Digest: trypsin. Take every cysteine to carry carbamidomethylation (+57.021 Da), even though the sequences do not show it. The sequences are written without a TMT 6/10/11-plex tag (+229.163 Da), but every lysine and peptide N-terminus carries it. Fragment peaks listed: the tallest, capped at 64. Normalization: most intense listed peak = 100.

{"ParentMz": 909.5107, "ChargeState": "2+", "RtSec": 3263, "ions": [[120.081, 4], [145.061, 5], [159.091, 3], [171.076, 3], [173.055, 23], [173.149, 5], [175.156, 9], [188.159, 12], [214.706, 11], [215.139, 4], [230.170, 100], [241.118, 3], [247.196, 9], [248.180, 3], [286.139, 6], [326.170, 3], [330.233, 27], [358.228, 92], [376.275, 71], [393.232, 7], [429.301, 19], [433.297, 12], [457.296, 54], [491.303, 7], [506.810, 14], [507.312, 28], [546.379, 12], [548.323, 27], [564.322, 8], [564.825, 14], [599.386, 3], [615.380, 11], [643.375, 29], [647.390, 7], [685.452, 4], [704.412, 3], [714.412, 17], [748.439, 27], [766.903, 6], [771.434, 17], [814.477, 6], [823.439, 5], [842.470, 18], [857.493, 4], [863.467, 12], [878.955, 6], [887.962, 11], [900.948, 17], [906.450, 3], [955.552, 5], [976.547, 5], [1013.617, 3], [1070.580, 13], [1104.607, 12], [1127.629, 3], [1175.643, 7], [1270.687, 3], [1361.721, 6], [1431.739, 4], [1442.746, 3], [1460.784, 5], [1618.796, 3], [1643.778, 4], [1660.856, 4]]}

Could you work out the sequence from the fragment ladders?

The precursor ion at m/z 909.5107 carries charge 2+, so its neutral mass is 1817.007 Da.

y series, read from the C-terminus, beginning at water plus a proton (19.018):
y1 376.275: +357.257 = K(+229.16)
y2 491.303: +115.028 = D
y3 548.323: +57.020 = G
y4 647.390: +99.067 = V
y5 748.439: +101.049 = T
y6 863.467: +115.028 = D
y7 976.547: +113.080 = L/I
y? 1104.607: +128.060 = maybe Q, or A + G; order not shown
y? 1175.643: +71.036 = A
y? 1361.721: +186.078 = W
y? 1460.784: +99.063 = V
MH+ exceeds the last y ion by 357.23, corresponding to Q with the terminal +229.16

With a proton (1.007) as the starting point, the b ladder from the N-terminus reads:
b1 358.228: +357.221 = Q with the terminal +229.16
b2 457.296: +99.068 = V
b3 643.375: +186.079 = W
b4 714.412: +71.037 = A
b5 771.434: +57.022 = G
b6 842.470: +71.036 = A
b7 955.552: +113.082 = L/I
b8 1070.580: +115.028 = D
b10 1270.687: +200.107 = maybe L/I + S, or T + V; order not shown
b12 1442.746: +172.059 = maybe D + G; order not shown
From the end of the b ladder to the whole peptide (MH+, less water): 357.26 = K(+229.16)

The spectrum matches QVWAGAIDTVGDK, whose calculated mass is 1817.009 Da. The steps do not tell L from I, so the letters chosen there are not shown by the ladders.

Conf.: 0.99
What each peak is:
230.170 → cleaved tag
358.228 → b(1)
376.275 → y(1)
457.296 → b(2)
643.375 → b(3)
330.233 → a(1)
548.323 → y(3)
748.439 → y(5)
173.055 → internal GD
429.301 → a(2)
842.470 → b(6)
714.412 → b(4)
771.434 → b(5)
1070.580 → b(8)
863.467 → y(6)
1104.607 → y(9)
615.380 → a(3)
1175.643 → y(10)
491.303 → y(2)
647.390 → y(4)
814.477 → a(6)
1361.721 → y(11)
976.547 → y(7)
955.552 → b(7)
145.061 → internal GD-CO
1460.784 → y(12)
1442.746 → b(12)
1270.687 → b(10)
159.091 → immonium W